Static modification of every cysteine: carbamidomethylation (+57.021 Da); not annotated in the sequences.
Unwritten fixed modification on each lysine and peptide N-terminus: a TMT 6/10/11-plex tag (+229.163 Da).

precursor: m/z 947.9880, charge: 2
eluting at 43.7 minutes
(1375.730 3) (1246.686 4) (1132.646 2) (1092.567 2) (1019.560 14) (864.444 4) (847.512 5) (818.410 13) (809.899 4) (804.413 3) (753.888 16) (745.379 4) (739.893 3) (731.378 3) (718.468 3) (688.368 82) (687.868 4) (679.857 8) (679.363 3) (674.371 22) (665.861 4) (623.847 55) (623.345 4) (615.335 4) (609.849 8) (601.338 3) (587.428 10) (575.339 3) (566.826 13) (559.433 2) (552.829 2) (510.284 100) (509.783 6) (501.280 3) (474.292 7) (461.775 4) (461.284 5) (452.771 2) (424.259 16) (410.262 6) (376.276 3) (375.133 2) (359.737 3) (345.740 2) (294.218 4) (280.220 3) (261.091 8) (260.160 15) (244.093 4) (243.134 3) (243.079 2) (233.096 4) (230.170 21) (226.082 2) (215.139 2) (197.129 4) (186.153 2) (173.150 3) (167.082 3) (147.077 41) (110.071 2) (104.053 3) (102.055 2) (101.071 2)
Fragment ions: 147.077 -> y1, 260.160 -> y2, 587.428 -> b1, 718.468 -> b2, 847.512 -> b3, 1019.560 -> b5, 1132.646 -> b6, 566.826 -> b6(2+), 1246.686 -> b7, 623.847 -> b7(2+), 1375.730 -> b8, 688.368 -> b8(2+), 753.888 -> b9(2+), 818.410 -> b10(2+), 243.134 -> y2-NH3, 615.335 -> b7-NH3(2+), 679.363 -> b8-H2O(2+), 679.857 -> b8-NH3(2+), 745.379 -> b9-NH3(2+), 809.899 -> b10-NH3(2+), 559.433 -> a1, 226.082 -> internal-NE-H2O, 233.096 -> internal-ME-CO, 243.079 -> internal-ME-H2O, 244.093 -> internal-NE, 261.091 -> internal-ME, 375.133 -> internal-NEM, 101.071 -> Imm-Q, 102.055 -> Imm-E, 104.053 -> Imm-M, 230.170 -> cleaved tag
Assignment: KMEGDLNEMEIQ (99%)
Elemental formula: C74[13C]8H137N17[15N]2O27S2
Calculated monoisotopic mass: 1893.9582 Da
Precursor mass error: +1.7 ppm
Matched intensity: 59%
Bonds covered: 10 of 11
Observed mass: 1893.961 Da
Cleavage: one end was not made by the enzyme
Order not shown by the fragments: G4-D5

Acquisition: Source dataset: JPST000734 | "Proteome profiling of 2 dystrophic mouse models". Source organism: Mus musculus. The digestion used trypsin. Fragment spectra were generated by HCD and measured on Q Exactive.